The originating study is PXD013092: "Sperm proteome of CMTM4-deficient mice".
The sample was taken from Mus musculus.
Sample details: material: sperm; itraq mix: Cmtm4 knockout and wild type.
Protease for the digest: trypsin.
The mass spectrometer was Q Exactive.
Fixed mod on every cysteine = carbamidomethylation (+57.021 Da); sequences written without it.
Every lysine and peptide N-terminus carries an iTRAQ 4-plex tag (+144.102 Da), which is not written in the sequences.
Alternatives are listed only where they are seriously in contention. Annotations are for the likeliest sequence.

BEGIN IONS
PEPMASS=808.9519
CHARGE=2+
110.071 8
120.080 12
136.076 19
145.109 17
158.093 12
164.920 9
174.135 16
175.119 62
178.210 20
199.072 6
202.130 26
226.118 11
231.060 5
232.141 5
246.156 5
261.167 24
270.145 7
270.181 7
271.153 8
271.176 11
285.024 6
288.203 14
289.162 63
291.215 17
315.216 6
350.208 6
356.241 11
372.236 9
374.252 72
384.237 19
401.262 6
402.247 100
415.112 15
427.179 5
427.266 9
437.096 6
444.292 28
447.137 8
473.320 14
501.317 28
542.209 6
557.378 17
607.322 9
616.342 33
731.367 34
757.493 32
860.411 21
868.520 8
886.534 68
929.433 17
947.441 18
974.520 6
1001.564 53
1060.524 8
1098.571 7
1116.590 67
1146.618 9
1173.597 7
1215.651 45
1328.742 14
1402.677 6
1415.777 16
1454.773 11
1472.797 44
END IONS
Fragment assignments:
- cleaved tag, 145.109
- y(1)-NH3+, 158.093
- a(1)+, 174.135
- y(1)+, 175.119
- b(1)+, 202.130
- int DD, 231.060
- a(2)+, 261.167
- int IGV, 270.181
- b(2)-H2O+, 271.153
- y(2)-NH3+, 271.176
- y(2)+, 288.203
- b(2)+, 289.162
- a(3)+, 374.252
- b(3)-H2O+, 384.237
- b(3)+, 402.247
- y(4)-NH3+, 427.266
- y(4)+, 444.292
- int DDES, 447.137
- a(4)+, 473.320
- b(4)+, 501.317
- y(5)+, 557.378
- b(5)+, 616.342
- b(6)+, 731.367
- y(7)+, 757.493
- b(7)+, 860.411
- y(8)-H2O+, 868.520
- y(8)+, 886.534
- b(8)-H2O+, 929.433
- b(8)+, 947.441
- y(9)+, 1001.564
- b(9)+, 1060.524
- y(10)-H2O+, 1098.571
- y(10)+, 1116.590
- b(10)+, 1173.597
- y(11)+, 1215.651
- y(12)+, 1328.742
- y(13)+, 1415.777
Call: GSLVDDESLIGVLR [very strong, 99%]
Modifications: only the fixed ones; Chemical formula: C67[13C]3H121N18[15N]O24; Theoretical neutral mass: 1615.8903 Da; Intensity explained: 78%; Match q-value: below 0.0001; Protein: Dynein axonemal heavy chain 8 (Dnah8, Q91XQ0); Organism: Mus musculus; Observed mass: 1615.889 Da; Order taken from the database: G11-V12